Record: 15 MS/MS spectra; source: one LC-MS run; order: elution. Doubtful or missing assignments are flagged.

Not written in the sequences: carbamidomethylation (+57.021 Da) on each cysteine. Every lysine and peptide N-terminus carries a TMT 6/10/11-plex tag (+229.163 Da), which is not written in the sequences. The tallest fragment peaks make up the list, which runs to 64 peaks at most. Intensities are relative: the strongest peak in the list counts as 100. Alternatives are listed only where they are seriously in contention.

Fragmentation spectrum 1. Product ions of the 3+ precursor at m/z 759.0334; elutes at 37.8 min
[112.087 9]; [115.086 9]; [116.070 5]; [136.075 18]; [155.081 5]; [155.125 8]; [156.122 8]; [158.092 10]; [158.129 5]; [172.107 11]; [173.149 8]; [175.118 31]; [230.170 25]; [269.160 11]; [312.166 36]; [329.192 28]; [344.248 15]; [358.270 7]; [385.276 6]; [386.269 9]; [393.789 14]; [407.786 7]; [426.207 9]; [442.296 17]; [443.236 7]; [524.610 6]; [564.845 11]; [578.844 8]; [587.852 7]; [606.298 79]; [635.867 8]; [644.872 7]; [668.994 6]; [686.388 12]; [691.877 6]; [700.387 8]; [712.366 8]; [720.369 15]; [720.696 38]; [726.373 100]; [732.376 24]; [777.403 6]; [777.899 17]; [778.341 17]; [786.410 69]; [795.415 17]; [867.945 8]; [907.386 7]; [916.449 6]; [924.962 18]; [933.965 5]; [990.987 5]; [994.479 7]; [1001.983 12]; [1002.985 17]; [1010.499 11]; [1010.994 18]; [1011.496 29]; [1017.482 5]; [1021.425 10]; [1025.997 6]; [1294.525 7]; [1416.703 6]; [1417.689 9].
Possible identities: {"RKAS[+79.9663]GSENEGDYNPGR": 0.99}
Matched peaks: 112.087 = imm. R-NH3, 136.075 = imm. Y, 155.081 = PG internal, 158.092 = y1-NH3, 175.118 = y1, 230.170 = whole tag, 312.166 = y3-NH3, 329.192 = y3, 386.269 = b1, 407.786 = b3++, 426.207 = y4-NH3, 442.296 = b4-H3PO4++, 443.236 = y4, 578.844 = b7-H3PO4++, 606.298 = y5, 635.867 = b8-H3PO4++, 700.387 = b9-H3PO4++, 726.373 = precursor-H3PO4+++, 778.341 = y7, 786.410 = b11-H3PO4++, 867.945 = b12-H3PO4++, 907.386 = y8, 924.962 = b13-H3PO4++, 1021.425 = y9, 1294.525 = y12

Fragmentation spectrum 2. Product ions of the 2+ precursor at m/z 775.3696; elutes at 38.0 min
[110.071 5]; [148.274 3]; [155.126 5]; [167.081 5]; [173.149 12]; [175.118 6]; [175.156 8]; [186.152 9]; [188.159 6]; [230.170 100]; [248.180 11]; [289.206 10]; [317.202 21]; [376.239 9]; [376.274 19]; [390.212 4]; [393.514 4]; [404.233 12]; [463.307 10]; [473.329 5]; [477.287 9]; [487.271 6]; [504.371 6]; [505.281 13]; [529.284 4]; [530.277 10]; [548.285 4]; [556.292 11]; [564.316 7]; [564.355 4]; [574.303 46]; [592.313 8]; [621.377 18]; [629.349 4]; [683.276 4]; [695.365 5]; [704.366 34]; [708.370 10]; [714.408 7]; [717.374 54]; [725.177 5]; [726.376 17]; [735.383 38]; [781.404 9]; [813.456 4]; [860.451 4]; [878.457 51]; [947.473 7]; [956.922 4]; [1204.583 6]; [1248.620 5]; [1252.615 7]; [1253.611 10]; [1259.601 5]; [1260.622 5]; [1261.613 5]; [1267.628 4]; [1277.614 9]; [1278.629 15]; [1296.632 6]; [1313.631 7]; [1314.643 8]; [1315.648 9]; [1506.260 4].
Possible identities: {"SSTS[+79.9663]PCGTSK": 0.99}
Matched peaks: 230.170 = whole tag, 289.206 = a1, 317.202 = b1, 376.239 = a2, 376.274 = y1, 404.233 = b2, 463.307 = y2, 477.287 = a3, 487.271 = b3-H2O, 505.281 = b3, 564.355 = y3, 574.303 = b4-H3PO4, 621.377 = y4, 726.376 = precursor-H3PO4++, 781.404 = y5, 860.451 = y6-H2O, 878.457 = y6, 947.473 = y7-H3PO4

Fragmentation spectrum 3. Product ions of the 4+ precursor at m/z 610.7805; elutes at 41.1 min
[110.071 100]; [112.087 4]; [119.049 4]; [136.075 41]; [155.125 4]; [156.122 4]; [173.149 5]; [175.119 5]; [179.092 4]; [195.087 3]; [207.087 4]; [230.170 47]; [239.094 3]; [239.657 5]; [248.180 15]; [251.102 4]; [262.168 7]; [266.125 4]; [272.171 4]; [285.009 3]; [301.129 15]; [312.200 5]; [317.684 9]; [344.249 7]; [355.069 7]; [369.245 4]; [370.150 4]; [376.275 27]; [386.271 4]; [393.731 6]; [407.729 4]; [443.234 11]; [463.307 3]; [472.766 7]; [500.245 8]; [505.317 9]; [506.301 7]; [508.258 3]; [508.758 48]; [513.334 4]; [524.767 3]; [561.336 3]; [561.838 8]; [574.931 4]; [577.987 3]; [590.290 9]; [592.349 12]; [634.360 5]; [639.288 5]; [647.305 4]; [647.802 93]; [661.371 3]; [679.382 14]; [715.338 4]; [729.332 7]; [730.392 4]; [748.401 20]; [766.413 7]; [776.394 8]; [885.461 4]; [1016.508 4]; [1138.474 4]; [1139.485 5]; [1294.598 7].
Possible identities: {"RHQYSDYDYHS[+79.9663]SSEK": 0.95}
Matched peaks: 110.071 = imm. H, 112.087 = imm. R-NH3, 136.075 = imm. Y, 230.170 = whole tag, 251.102 = YS internal, 262.168 = b2++, 266.125 = HQ internal, 301.129 = YH internal, 317.684 = b3-NH3++, 376.275 = y1, 386.271 = b1, 407.729 = b4++, 443.234 = y6-H3PO4++, 500.245 = b6-NH3++, 505.317 = y2, 506.301 = b2-NH3, 508.758 = b6++, 524.767 = y7-H3PO4++, 590.290 = b7++, 592.349 = y3, 634.360 = b3-NH3, 639.288 = b8-NH3++, 647.802 = b8++, 661.371 = y4-H2O, 679.382 = y4, 729.332 = b9++, 748.401 = y5-H3PO4, 885.461 = y6-H3PO4, 1016.508 = b6, 1294.598 = b8

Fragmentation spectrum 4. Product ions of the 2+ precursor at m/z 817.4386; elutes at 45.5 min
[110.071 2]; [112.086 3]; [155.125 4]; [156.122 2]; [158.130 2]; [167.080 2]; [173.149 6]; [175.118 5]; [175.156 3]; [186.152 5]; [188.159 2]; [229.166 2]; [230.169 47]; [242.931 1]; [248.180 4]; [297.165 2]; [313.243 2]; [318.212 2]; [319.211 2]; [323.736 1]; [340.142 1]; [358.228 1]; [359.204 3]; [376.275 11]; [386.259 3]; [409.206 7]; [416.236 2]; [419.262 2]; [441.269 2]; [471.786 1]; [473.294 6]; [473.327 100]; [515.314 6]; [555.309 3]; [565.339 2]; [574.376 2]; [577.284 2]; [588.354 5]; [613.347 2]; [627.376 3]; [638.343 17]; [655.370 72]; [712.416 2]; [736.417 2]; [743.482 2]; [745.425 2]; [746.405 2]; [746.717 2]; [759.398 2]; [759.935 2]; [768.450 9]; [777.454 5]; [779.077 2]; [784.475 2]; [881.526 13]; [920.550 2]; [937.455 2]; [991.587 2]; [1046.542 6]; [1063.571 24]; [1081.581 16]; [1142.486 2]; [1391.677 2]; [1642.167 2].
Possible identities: {"ERGT[+79.9663]PPVDPK": 0.99}
Matched peaks: 112.086 = imm. R-NH3, 230.169 = whole tag, 376.275 = y1, 409.206 = PPVD internal, 441.269 = y6++, 473.327 = y2, 515.314 = b2, 555.309 = b3-NH3, 588.354 = y3, 655.370 = b4-H3PO4, 768.450 = precursor-H3PO4++, 784.475 = y5, 881.526 = y6, 1063.571 = b8-H3PO4

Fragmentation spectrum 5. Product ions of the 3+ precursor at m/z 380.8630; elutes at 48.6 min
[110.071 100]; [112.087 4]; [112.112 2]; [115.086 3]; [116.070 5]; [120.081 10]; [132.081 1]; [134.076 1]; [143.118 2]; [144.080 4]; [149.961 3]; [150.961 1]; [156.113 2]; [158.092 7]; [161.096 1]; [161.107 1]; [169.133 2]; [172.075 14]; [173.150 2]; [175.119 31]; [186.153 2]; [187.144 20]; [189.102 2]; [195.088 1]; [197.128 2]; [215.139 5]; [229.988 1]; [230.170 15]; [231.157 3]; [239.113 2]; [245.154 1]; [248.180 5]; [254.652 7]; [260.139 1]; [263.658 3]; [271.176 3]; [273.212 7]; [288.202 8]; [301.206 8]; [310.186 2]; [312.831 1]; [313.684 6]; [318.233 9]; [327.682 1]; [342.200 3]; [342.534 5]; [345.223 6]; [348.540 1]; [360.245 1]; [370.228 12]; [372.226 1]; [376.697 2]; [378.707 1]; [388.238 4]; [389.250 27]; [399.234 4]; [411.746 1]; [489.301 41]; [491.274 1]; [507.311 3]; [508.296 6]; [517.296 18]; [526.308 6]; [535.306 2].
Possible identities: {"AS[+79.9663]FHTIR": 0.99}
Matched peaks: 110.071 = imm. H, 112.087 = imm. R-NH3, 120.081 = imm. F, 158.092 = y1-NH3, 175.119 = y1, 187.144 = TI-CO internal, 197.128 = TI-H2O internal, 215.139 = TI internal, 230.170 = whole tag, 239.113 = HT internal, 254.652 = y4-H2O++, 263.658 = y4++, 271.176 = y2-NH3, 273.212 = a1, 288.202 = y2, 301.206 = b1, 327.682 = b4-H3PO4++, 370.228 = b2-H3PO4, 372.226 = y3-NH3, 389.250 = y3, 508.296 = y4-H2O, 517.296 = b3-H3PO4, 526.308 = y4

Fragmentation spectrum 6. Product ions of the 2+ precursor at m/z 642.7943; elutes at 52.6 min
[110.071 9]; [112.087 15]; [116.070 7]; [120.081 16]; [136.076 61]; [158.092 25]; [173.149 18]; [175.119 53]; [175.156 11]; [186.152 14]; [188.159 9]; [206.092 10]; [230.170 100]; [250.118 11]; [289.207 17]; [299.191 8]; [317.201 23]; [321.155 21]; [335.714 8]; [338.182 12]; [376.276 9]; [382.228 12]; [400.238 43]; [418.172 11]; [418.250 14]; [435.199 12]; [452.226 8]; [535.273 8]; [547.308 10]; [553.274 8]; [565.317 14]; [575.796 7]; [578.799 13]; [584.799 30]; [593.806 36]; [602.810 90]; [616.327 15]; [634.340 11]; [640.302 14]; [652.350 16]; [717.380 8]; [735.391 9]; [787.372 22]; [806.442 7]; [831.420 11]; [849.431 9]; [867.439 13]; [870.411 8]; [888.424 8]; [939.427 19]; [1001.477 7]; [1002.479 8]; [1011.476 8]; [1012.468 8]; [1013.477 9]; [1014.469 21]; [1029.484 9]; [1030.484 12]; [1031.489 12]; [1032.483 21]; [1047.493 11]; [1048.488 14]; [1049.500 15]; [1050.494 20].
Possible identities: {"ST[+79.9663]FSTNYR": 0.60, "STFS[+79.9663]TNYR": 0.20, "STFST[+79.9663]NYR": 0.15, "S[+79.9663]TFSTNYR": 0.05}
Matched peaks for the first candidate: 112.087 = imm. R-NH3, 120.081 = imm. F, 136.076 = imm. Y, 158.092 = y1-NH3, 175.119 = y1, 230.170 = whole tag, 289.207 = a1, 317.201 = b1, 321.155 = y2-NH3, 338.182 = y2, 400.238 = b2-H3PO4, 435.199 = y3-NH3, 452.226 = y3, 547.308 = b3-H3PO4, 553.274 = y4, 593.806 = precursor-H3PO4++, 634.340 = b4-H3PO4, 640.302 = y5, 735.391 = b5-H3PO4, 787.372 = y6, 849.431 = b6-H3PO4, 870.411 = y7-H3PO4

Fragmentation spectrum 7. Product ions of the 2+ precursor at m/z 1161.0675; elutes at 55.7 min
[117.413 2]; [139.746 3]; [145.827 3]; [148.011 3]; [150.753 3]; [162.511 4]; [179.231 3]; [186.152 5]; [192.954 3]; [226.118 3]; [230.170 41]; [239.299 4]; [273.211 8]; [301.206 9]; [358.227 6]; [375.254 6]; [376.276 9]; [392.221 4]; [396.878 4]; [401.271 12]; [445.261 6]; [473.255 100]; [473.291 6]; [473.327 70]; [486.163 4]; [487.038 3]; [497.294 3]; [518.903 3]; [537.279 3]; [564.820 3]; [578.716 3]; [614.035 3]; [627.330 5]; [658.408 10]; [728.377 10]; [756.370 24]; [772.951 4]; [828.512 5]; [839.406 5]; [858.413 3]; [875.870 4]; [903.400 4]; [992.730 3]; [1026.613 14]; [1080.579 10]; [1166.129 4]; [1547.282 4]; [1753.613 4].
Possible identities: {"AGDPGEM[+15.9949]PQS[+79.9663]PTGLGQPK": 0.99}
Matched peaks: 226.118 = PQ internal, 230.170 = whole tag, 273.211 = a1, 301.206 = b1, 358.227 = b2, 376.276 = y1, 445.261 = a3, 473.255 = b3, 473.327 = y2, 627.330 = b5, 658.408 = y4, 728.377 = a6, 756.370 = b6, 828.512 = y6, 839.406 = b7-CH4SO, 903.400 = b7, 1026.613 = y8

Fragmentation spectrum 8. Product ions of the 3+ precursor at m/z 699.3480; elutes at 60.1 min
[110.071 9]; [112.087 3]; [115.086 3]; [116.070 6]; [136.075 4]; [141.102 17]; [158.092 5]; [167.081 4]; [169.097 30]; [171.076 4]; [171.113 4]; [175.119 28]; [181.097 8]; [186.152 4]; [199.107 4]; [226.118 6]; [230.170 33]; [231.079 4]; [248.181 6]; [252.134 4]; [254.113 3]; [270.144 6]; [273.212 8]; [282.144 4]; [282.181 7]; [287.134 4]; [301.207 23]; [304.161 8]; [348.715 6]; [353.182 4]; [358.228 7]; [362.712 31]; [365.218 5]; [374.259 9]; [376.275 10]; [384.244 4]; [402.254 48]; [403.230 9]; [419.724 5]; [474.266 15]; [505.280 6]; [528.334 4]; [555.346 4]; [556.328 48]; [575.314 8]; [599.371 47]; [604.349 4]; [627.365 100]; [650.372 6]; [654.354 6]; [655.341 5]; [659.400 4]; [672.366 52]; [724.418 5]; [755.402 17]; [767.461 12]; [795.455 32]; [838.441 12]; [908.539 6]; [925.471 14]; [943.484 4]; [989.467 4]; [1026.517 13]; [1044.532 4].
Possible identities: {"ATPGAPALTSM[+15.9949]T[+79.9663]PTAVER": 0.90, "ATPGAPALTS[+79.9663]M[+15.9949]TPTAVER": 0.05}
Matched peaks for the first candidate: 112.087 = imm. R-NH3, 141.102 = AP-CO internal, 158.092 = y1-NH3, 169.097 = AP internal, 171.113 = AV internal, 175.119 = y1, 181.097 = TP-H2O internal, 199.107 = TP internal, 226.118 = PGA internal, 230.170 = whole tag, 252.134 = PTA-H2O internal, 270.144 = PTA internal, 273.212 = a1, 282.181 = PAL internal, 287.134 = y2-NH3, 301.207 = b1, 304.161 = y2, 374.259 = a2, 384.244 = b2-H2O, 402.254 = b2, 403.230 = y3, 474.266 = y4, 528.334 = a4, 556.328 = b4, 575.314 = y5, 599.371 = a5, 627.365 = b5, 654.354 = y6-H2O, 655.341 = y6-NH3, 672.366 = y6, 724.418 = b6, 755.402 = y7-H3PO4, 767.461 = a7, 795.455 = b7, 908.539 = b8, 989.467 = y9-H3PO4

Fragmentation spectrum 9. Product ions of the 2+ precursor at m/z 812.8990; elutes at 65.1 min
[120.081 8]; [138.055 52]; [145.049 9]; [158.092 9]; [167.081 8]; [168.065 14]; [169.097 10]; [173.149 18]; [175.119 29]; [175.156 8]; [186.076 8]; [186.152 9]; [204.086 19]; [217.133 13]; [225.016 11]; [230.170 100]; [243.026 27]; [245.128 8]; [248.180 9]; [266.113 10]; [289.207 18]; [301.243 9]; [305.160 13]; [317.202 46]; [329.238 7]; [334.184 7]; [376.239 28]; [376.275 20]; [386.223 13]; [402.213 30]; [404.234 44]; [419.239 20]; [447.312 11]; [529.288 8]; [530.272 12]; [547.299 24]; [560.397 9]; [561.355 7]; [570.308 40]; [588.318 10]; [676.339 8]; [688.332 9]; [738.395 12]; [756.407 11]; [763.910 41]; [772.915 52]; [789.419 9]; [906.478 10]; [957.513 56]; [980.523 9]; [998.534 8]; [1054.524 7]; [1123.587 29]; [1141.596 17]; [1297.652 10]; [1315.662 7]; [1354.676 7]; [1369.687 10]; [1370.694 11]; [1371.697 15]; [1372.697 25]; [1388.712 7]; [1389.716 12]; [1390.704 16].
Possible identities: {"SSPS[+79.9663]PALEQPFR": 0.95}
Matched peaks: 120.081 = imm. F, 158.092 = y1-NH3, 169.097 = PA internal, 175.119 = y1, 217.133 = PF-CO internal, 230.170 = whole tag, 245.128 = PF internal, 289.207 = a1, 305.160 = y2-NH3, 317.202 = b1, 376.239 = a2, 386.223 = b2-H2O, 402.213 = y3-NH3, 404.234 = b2, 419.239 = y3, 529.288 = y4-H2O, 530.272 = y4-NH3, 547.299 = y4, 570.308 = b4-H3PO4, 676.339 = y5, 738.395 = b6-H3PO4, 763.910 = precursor-H3PO4++, 789.419 = y6, 957.513 = y8, 980.523 = b8-H3PO4, 1123.587 = y10-H3PO4

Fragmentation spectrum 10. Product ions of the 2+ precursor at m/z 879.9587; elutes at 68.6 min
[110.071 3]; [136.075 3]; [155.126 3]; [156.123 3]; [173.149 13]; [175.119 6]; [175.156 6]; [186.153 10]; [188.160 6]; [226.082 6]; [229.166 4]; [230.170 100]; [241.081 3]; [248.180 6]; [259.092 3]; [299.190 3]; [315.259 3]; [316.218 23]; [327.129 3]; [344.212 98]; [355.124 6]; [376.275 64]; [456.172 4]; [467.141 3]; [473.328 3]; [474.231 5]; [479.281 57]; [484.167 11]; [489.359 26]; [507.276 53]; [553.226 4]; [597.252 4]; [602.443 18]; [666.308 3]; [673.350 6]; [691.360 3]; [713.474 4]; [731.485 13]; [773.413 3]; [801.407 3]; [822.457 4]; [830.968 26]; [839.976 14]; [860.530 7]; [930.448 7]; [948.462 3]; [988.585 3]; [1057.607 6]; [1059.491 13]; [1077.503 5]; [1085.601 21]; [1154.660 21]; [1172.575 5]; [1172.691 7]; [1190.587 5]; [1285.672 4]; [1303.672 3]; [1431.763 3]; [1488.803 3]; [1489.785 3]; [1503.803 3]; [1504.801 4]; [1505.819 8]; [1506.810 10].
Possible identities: {"NYPS[+79.9663]QEELIK": 0.99}
Matched peaks: 136.075 = imm. Y, 230.170 = whole tag, 241.081 = EE-H2O internal, 259.092 = EE internal, 316.218 = a1, 344.212 = b1, 376.275 = y1, 479.281 = a2, 489.359 = y2, 507.276 = b2, 602.443 = y3, 673.350 = b4-H3PO4, 713.474 = y4-H2O, 731.485 = y4, 801.407 = b5-H3PO4, 830.968 = precursor-H3PO4++, 860.530 = y5, 930.448 = b6-H3PO4, 988.585 = y6, 1057.607 = y7-H3PO4, 1059.491 = b7-H3PO4, 1154.660 = y8-H3PO4, 1172.575 = b8-H3PO4

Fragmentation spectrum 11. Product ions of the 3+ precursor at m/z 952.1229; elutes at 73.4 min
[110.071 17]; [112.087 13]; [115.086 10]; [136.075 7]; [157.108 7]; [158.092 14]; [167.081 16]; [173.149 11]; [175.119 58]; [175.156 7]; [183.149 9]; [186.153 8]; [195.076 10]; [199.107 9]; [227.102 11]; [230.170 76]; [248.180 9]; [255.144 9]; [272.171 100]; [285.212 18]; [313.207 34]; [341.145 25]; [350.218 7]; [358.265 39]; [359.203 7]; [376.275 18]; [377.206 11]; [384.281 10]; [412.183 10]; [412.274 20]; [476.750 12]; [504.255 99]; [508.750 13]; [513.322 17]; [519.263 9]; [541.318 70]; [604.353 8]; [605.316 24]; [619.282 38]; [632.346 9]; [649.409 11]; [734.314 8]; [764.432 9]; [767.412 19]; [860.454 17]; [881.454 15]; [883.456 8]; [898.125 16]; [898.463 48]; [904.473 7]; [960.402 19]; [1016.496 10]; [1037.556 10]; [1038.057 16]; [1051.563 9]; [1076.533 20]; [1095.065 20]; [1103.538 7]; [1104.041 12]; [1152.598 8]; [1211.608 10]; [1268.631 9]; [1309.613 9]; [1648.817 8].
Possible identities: {"M[+15.9949]VEPENAVTITPLRPEDDYS[+79.9663]PR": 0.90}
Matched peaks: 112.087 = imm. R-NH3, 136.075 = imm. Y, 157.108 = y1-H2O, 158.092 = y1-NH3, 175.119 = y1, 230.170 = whole tag, 255.144 = y2-NH3, 272.171 = y2, 341.145 = PEN internal, 377.206 = b1, 412.183 = PENA internal, 412.274 = b2-CH4SO, 504.255 = y4-H3PO4, 541.318 = b3-CH4SO, 605.316 = b3, 619.282 = y5-H3PO4, 734.314 = y6-H3PO4, 767.412 = b5-CH4SO, 881.454 = b6-CH4SO, 960.402 = y8-H3PO4, 1016.496 = b7, 1051.563 = b8-CH4SO, 1076.533 = y19-H3PO4++

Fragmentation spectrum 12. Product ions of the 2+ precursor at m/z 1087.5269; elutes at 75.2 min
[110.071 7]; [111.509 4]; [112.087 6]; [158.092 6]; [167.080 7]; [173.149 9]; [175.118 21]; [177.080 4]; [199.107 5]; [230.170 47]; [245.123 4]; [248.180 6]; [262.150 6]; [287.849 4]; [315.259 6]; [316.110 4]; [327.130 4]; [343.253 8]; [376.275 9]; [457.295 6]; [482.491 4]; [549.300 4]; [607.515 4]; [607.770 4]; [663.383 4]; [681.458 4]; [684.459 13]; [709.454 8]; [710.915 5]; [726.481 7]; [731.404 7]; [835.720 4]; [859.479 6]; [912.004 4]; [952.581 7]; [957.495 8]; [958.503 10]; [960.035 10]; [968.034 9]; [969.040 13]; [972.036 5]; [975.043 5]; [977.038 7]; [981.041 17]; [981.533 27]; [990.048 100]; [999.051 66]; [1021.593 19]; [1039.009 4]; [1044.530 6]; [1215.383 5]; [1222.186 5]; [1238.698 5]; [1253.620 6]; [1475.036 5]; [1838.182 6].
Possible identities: {"LGGLRPES[+79.9663]PES[+79.9663]LTSVSR": 0.80, "LGGLRPES[+79.9663]PESLT[+79.9663]SVSR": 0.10, "LGGLRPES[+79.9663]PESLTS[+79.9663]VSR": 0.10}
Matched peaks for the first candidate: 112.087 = imm. R-NH3, 158.092 = y1-NH3, 175.118 = y1, 230.170 = whole tag, 245.123 = y2-NH3, 262.150 = y2, 315.259 = a1, 343.253 = b1, 457.295 = b3, 549.300 = y5, 709.454 = b5-NH3, 726.481 = b5, 731.404 = y7-H3PO4, 952.581 = b7, 957.495 = y9-H3PO4, 1021.593 = b8-H3PO4

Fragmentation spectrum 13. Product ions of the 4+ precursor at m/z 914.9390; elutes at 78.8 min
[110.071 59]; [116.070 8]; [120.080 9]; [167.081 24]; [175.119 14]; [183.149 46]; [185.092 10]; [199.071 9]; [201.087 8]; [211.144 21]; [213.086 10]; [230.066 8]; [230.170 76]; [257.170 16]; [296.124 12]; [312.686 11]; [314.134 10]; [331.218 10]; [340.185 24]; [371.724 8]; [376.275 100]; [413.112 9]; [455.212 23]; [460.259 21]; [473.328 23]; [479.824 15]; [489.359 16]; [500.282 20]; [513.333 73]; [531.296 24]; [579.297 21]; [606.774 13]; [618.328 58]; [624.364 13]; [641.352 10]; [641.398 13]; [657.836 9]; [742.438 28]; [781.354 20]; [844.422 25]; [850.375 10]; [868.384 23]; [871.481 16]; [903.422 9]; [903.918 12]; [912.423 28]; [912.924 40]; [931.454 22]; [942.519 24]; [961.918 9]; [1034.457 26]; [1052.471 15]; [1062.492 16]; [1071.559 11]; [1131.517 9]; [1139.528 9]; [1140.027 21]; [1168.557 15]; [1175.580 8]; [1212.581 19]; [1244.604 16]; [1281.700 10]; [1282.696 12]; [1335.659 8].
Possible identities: {"TEASPESMLS[+79.9663]PSHGSNPIEDPLEAETQHK": 0.95}
Matched peaks: 110.071 = imm. H, 167.081 = SP-H2O internal, 183.149 = PI-CO internal, 185.092 = SP internal, 201.087 = EA internal, 211.144 = PI internal, 213.086 = DP internal, 230.170 = whole tag, 257.170 = y2++, 296.124 = SPE-H2O internal, 312.686 = y3-NH3++, 314.134 = SPE internal, 331.218 = b1, 340.185 = PIE internal, 371.724 = y4++, 376.275 = y1, 455.212 = PIED internal, 460.259 = b2, 513.333 = y2, 531.296 = b3, 618.328 = b4, 624.364 = y3-NH3, 641.352 = y9++, 641.398 = y3, 742.438 = y4, 844.422 = b6, 871.481 = y5, 912.423 = b16-H3PO4++, 912.924 = b16-H3PO4++ isotope, 931.454 = b7, 942.519 = y6, 1062.492 = b8, 1071.559 = y7, 1139.528 = b20-H3PO4++, 1140.027 = b20-H3PO4++ isotope, 1175.580 = b9, 1244.604 = b10-H3PO4, 1281.700 = y9, 1282.696 = y9 isotope

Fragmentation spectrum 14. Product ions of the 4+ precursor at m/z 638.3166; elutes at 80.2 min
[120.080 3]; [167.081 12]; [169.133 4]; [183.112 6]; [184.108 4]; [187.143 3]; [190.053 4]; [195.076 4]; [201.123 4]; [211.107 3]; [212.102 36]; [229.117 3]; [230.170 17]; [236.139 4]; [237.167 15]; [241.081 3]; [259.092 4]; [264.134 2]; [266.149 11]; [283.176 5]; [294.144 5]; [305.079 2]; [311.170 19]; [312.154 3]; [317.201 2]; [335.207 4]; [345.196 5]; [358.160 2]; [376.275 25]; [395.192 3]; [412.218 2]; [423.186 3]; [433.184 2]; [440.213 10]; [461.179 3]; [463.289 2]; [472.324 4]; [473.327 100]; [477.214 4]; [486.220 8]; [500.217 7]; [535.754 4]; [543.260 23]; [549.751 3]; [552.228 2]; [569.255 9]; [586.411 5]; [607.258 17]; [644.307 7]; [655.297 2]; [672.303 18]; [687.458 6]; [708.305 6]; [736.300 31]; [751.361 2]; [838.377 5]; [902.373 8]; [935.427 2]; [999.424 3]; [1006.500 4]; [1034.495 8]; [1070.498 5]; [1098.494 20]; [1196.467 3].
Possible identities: {"DM[+15.9949]DEPS[+79.9663]PVPNVEEVTLPK": 0.99}
Matched peaks: 183.112 = VT-H2O internal, 184.108 = PN-CO internal, 201.123 = VT internal, 211.107 = VE-H2O internal, 212.102 = PN internal, 229.117 = VE internal, 230.170 = whole tag, 237.167 = y2++, 241.081 = EE-H2O internal, 259.092 = EE internal, 311.170 = VPN internal, 317.201 = a1, 345.196 = b1, 358.160 = VEE internal, 376.275 = y1, 440.213 = PNVE internal, 461.179 = PS[+79.9663]PV internal, 473.327 = y2, 543.260 = b3-CH4SO, 569.255 = PNVEE internal, 586.411 = y3, 607.258 = b3, 672.303 = b4-CH4SO, 687.458 = y4, 708.305 = a4, 736.300 = b4, 902.373 = b6-H3PO4, 999.424 = b7-H3PO4, 1098.494 = b8-H3PO4, 1196.467 = b8

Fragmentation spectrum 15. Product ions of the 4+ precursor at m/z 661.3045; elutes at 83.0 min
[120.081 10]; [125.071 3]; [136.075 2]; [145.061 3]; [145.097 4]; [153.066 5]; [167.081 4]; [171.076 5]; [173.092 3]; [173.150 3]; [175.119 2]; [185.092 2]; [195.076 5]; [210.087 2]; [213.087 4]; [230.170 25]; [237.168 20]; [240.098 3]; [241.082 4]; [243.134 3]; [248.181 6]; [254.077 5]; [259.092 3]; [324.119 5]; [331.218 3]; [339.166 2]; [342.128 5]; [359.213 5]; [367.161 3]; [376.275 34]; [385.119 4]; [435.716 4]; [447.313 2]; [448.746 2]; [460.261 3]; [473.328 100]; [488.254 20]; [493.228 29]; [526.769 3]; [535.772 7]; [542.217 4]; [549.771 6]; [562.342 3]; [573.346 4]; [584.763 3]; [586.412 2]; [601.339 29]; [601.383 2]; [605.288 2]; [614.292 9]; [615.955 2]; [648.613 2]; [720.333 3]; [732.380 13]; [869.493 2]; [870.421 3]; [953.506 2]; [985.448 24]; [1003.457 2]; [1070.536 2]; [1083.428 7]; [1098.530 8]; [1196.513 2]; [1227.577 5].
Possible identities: {"EELMS[+79.9663]S[+79.9663]DLEETAGSTSIPK": 0.85}
Matched peaks: 145.061 = GS internal, 145.097 = TA-CO internal, 173.092 = TA internal, 230.170 = whole tag, 237.168 = y2++, 241.082 = EE-H2O internal, 243.134 = EL internal, 259.092 = EE internal, 331.218 = a1, 359.213 = b1, 376.275 = y1, 460.261 = a2, 473.328 = y2, 488.254 = b2, 573.346 = a3, 586.412 = y3, 601.339 = b3, 732.380 = b4, 1083.428 = b7-H3PO4, 1196.513 = b8-H3PO4

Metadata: The sample was taken from Homo sapiens. Conditions of this sample: material: biliary tract cancer cells; strain: KKU-100; time: 15 min; extract: Fe(III)-IMAC phosphopeptide enrichment. Protease used: trypsin. Run on Q Exactive.